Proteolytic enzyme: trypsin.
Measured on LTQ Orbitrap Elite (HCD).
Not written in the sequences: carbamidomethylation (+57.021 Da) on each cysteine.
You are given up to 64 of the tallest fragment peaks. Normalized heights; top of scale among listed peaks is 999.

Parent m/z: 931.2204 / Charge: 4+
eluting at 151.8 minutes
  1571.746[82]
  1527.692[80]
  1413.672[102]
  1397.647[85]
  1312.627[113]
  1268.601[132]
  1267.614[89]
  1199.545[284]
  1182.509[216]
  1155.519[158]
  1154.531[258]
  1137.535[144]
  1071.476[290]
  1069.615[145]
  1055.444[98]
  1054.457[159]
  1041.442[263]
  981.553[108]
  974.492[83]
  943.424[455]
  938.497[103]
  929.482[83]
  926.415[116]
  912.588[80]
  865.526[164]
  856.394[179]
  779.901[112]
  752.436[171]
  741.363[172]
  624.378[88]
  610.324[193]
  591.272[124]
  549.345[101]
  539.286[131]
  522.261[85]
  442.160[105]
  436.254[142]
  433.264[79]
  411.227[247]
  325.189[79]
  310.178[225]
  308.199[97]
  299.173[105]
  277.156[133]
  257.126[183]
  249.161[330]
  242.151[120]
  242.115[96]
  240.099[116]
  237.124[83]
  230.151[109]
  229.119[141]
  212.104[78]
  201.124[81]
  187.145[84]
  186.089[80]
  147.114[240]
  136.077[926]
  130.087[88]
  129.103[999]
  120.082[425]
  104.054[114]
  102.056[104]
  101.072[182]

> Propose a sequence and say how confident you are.
  STKPPIQLFGIDGTYANALYSATIQQSDMAQTYK (confidence 99%)

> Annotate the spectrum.
101.072 = immonium Q, 104.054 = immonium M, 120.082 = immonium F, 129.103 = y1-H2O, 130.087 = y1-NH3, 136.077 = immonium Y, 147.114 = y1, 186.089 = internal-AN, 201.124 = internal-ID-CO, 229.119 = internal-ID, 230.151 = internal-TK, 242.151 = internal-IQ, 249.161 = internal-LY-CO, 257.126 = internal-QQ, 277.156 = internal-LY, 299.173 = b3-H2O, 308.199 = internal-PPI, 310.178 = y2, 411.227 = y3, 433.264 = b8^2, 522.261 = y4-NH3, 539.286 = y4, 549.345 = internal-PPIQL, 591.272 = y10-H2O^2, 610.324 = y5, 624.378 = b6, 741.363 = y6, 752.436 = b7, 856.394 = y7, 865.526 = b8, 929.482 = b18-NH3^2, 943.424 = y8, 1054.457 = y9-NH3, 1069.615 = b10, 1071.476 = y9, 1182.509 = y10-NH3, 1199.545 = y10, 1312.627 = y11, 1413.672 = y12, 1571.746 = y14